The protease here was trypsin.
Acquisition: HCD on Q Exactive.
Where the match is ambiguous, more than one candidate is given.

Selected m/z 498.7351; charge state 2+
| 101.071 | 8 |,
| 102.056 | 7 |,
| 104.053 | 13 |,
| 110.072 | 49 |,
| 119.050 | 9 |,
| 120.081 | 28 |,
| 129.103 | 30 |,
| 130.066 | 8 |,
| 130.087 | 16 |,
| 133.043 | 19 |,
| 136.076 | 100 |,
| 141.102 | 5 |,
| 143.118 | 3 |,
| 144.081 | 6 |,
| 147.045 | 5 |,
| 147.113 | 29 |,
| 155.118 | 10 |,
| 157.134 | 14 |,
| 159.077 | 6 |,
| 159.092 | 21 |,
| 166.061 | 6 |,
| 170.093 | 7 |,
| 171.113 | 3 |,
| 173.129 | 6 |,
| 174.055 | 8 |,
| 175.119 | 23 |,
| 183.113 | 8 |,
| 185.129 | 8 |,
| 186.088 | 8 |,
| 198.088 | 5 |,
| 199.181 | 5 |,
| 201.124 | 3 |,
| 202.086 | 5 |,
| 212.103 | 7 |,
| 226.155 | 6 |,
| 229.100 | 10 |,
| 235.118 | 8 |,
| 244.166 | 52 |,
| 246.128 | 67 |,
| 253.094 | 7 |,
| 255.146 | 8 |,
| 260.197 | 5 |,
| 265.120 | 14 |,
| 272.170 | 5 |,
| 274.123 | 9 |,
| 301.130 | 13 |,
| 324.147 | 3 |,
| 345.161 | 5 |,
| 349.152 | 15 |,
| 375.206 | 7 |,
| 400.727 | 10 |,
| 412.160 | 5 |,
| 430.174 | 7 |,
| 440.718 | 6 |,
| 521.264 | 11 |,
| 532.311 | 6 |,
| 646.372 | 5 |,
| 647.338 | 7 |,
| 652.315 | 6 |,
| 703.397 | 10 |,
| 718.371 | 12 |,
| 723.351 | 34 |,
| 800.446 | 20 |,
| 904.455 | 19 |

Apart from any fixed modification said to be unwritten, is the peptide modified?
Yes, it bears carbamidomethylation on C1.

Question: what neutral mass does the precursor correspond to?
Computed: 995.456 Da. Method: (m/z − 1.00728) × 2.

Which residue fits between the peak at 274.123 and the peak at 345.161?
The spacing comes out at 71.038. That corresponds to alanine (A), residue mass 71.037.

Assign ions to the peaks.
y1 +K = 147.11 | y2 +P = 244.17 | y3 +M = 375.21 | y5 +NY = 652.32 | y6 +A = 723.35 | b2 +C[Carbamidomethyl]L = 274.12 | b3 +A = 345.16 | y1-H2O = 129.10 | y1-NH3 = 130.09 | y2-H2O = 226.16 | a1 = 133.04 | a2 = 246.13 | LA-CO internal = 157.13 | LA internal = 185.13 | AN internal = 186.09 | MP internal = 229.10 | ANY internal = 349.15 | immonium M = 104.05 | immonium Y = 136.08

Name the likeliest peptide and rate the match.
1. C[Carbamidomethyl]LANYMPK (confidence 0.98)